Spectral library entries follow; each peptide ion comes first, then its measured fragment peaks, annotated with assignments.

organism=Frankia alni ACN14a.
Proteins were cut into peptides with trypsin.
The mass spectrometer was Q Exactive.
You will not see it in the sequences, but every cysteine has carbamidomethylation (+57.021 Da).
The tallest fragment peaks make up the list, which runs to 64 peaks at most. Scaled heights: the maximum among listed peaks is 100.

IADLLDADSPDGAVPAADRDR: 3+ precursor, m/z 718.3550
157.134 18 a2+
171.112 4 internal AV
173.128 5
175.119 32 y1+
185.128 20 b2+
187.071 2 internal AD
187.107 5
199.180 7 internal LL-CO
201.124 19 internal DL-CO
227.174 6 internal LL
229.119 13 internal DL
272.171 16
274.186 5
290.143 2 y2+
300.155 98 b3+
342.202 11 internal DLL
368.220 8
385.245 18 a4+
400.704 8 y7++
413.240 25 b4+
415.180 4 internal LDAD
428.236 7 y3-H2O+
442.274 4
446.246 8 y3+
482.305 5
498.326 4
514.268 79 y10++
515.265 5
528.267 4
571.776 5 y11++
589.265 4
620.308 24 y12++
626.284 4
640.336 4
654.812 6 y13-H2O++
656.376 3
663.823 100 y13++
721.338 28 y14++
747.850 4 y15-H2O++
756.856 63 y15++
782.391 8 y7-H2O+
783.374 18 y7-NH3+
800.405 11 y7+
801.388 6
805.364 5 y16-H2O++
805.857 6 y16-NH3++
814.370 85 y16++
823.357 4
853.410 5
861.898 5 y17-H2O++
870.911 49 y17++
882.437 3 y8-NH3+
927.457 13 y18++
927.952 16 y18++ isotope
941.456 2
960.444 5
976.451 4 y19-NH3++
984.970 22 y19++
1009.502 4
1020.484 15 y20++
1027.519 7 y10+
1149.531 5
1152.521 4
1165.530 4 b12-H2O+
Certainty: very high

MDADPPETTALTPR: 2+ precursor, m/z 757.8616
110.072 6
116.071 2
120.081 32
129.103 5
136.076 4
167.055 2
171.113 4
175.119 19 y1+
185.093 5
187.072 3 internal DA
201.069 2
219.080 7 a2+
225.045 2
227.103 4 internal PE
239.095 4
247.075 23 b2+
255.146 4 y2-NH3+
267.149 14
268.126 2
272.172 10 y2+
295.145 4
299.062 14
302.099 7 internal DAD
318.112 9 b3+
355.073 4
359.027 7
373.219 4 y3+
415.039 4
431.124 4
433.139 10 b4+
493.270 15 y9++
529.350 4
532.796 4 y10-H2O++
541.796 100 y10++
557.342 4 y5+
606.301 8
626.399 3
658.396 4 y6+
683.423 13
721.327 21
722.342 6
740.399 2
754.457 8
782.489 4
825.515 3
868.403 4
888.485 7 y8+
926.540 4
928.559 5
985.530 31 y9+
1001.496 2
1013.575 5
1015.484 6
1038.553 2
1059.514 2
1082.585 55 y10+
1084.606 2
1110.631 11
1115.542 4
1131.567 4
1142.550 2
1159.562 5
1256.695 31
1258.722 6
Certainty: very high